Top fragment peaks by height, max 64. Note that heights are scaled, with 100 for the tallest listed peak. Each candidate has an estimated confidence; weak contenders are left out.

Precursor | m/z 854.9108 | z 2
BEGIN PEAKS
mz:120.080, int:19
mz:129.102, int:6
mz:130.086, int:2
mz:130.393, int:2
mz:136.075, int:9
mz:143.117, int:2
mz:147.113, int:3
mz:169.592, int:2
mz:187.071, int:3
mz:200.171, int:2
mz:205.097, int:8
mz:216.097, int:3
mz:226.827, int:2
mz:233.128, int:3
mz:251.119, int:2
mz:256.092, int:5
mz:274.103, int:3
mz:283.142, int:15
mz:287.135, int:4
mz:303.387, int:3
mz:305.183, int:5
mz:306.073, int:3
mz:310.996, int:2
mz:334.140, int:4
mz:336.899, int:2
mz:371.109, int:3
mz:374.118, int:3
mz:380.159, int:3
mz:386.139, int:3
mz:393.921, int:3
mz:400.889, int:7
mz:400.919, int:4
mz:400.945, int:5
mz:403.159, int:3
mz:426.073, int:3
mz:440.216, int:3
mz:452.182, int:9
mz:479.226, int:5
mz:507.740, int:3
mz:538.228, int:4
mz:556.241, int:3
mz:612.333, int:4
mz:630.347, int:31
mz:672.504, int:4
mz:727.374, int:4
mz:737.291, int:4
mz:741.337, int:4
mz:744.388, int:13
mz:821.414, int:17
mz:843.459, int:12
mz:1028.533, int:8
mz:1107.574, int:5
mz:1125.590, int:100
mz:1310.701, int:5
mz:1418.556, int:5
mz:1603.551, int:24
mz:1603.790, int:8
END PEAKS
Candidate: FGESYPGQVNPLDGTK
Est. probability: 99%
Alternatives: none close
Molecular formula: C76H113N19O26 | Theoretical neutral mass: 1707.8104 Da | Explained intensity: 61% | Taxon: Schistosoma mansoni
Matched peaks:
  147.11 y1
  305.18 y3
  630.35 y6
  744.39 y7
  843.46 y8
  1028.53 y10
  1125.59 y11
  205.10 b2
  334.14 b3
  129.10 y1-H2O
  130.09 y1-NH3
  612.33 y6-H2O
  1107.57 y11-H2O
  403.16 b4-H2O
  187.07 int. GE
  256.09 int. GES-H2O
  274.10 int. GES
  283.14 int. PGQ
  440.22 int. NPLD
  120.08 imm. F
  136.08 imm. Y

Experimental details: Taxon: Schistosoma mansoni. Experimental condition: material: esophageal fragment of adult worm; time: adult, 45 days after mouse infection. Digest: trypsin. The instrument used was Q Exactive HF.